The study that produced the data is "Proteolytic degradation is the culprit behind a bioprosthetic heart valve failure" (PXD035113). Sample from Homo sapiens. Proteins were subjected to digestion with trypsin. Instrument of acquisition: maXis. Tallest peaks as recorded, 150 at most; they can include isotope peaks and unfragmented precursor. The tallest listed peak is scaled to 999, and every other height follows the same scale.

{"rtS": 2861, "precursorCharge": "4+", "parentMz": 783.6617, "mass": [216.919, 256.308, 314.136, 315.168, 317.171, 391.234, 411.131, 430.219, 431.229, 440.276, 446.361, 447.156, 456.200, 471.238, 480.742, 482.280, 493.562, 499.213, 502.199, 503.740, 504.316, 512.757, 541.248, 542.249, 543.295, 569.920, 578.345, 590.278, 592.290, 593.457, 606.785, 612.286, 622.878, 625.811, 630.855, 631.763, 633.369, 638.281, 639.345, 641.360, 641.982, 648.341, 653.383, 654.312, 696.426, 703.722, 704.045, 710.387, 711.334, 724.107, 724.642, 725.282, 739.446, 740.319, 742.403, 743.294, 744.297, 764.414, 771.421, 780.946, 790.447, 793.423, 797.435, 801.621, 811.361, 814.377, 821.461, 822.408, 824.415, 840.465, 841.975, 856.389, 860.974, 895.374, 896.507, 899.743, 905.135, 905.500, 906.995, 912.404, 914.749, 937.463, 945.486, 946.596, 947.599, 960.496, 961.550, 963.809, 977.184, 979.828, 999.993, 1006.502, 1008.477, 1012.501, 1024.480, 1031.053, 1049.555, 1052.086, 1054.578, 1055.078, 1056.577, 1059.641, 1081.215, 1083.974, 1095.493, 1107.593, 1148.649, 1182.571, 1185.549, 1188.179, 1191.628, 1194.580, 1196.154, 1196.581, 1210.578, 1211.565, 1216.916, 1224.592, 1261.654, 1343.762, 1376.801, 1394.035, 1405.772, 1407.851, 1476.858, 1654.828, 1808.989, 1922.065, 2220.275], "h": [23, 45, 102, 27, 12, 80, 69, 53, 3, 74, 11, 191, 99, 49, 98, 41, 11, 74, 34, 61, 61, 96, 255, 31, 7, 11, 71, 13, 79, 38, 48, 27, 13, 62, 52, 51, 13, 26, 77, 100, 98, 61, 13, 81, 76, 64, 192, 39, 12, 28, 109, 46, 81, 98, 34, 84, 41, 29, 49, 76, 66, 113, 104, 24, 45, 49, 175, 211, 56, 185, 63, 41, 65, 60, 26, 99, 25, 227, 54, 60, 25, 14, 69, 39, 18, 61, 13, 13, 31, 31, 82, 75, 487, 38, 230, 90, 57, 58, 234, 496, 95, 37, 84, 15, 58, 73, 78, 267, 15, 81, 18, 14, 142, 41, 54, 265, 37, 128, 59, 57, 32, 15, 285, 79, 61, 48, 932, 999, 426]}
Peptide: SDPM(+15.99)PQAPALWIETTAYALLHLLLHEGK 0.60 or SDP(+15.99)MPQAPALWIETTAYALLHLLLHEGK 0.10
The peaks do not settle the modification site.
Measured neutral mass: 3130.618 Da
Peaks accounted for, taking the likeliest candidate: y(9) (1059.64); y(15)++ (840.47); y(16) (1808.99); y(17) (1922.07); y(17)++ (961.55); y(17)+++ (641.36); y(18)++ (1054.58); y(26)+++ (977.18); b(4) (447.16); b(7) (743.29); b(10) (1024.48); b(11) (1210.58); y(3)-H2O (315.17); y(10)-NH3++ (578.35); y(14)-H2O++ (780.95); b(7)-H2O (725.28); internal PALWIE (710.39); b(7) M+1 (744.30); y(18)++ M+1 (1055.08)